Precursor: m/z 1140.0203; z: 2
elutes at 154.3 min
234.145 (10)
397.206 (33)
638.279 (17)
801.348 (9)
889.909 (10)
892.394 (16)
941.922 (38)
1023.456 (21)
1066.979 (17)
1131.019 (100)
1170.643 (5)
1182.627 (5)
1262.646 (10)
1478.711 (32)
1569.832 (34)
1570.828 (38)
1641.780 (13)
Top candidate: ELEEHYSEYRFWNVYSK - very strong
Error: -3.1 ppm
Share of listed intensity explained: 80%
Bonds covered: 8 of 16
Protein's organism: Pseudomonas putida
Precursor neutral mass: 2278.026 Da
Order not shown by the fragments: E1-E4, S7-E8, Y9-N13
Annotated peaks:
234.145 (10) = y2
397.206 (33) = y3
638.279 (17) = b5
801.348 (9) = b6
889.909 (10) = y13++
892.394 (16) = b13++
941.922 (38) = b14++
1023.456 (21) = b15++
1066.979 (17) = b16++
1131.019 (100) = parent-H2O++
1170.643 (5) = ?
1182.627 (5) = ?
1262.646 (10) = y9
1478.711 (32) = y11
1569.832 (34) = ?
1570.828 (38) = ?
1641.780 (13) = y12

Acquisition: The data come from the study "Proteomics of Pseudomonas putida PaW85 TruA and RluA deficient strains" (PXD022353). Sample organism: Pseudomonas putida KT2440. Experimental condition: strain: PaW85 (KT2440 isogenic); material: whole cells; genotype: truA deletion; medium: M9 glucose + casamino acids; time: mid-log phase. The protease used was trypsin. Which instrument? LTQ Orbitrap XL.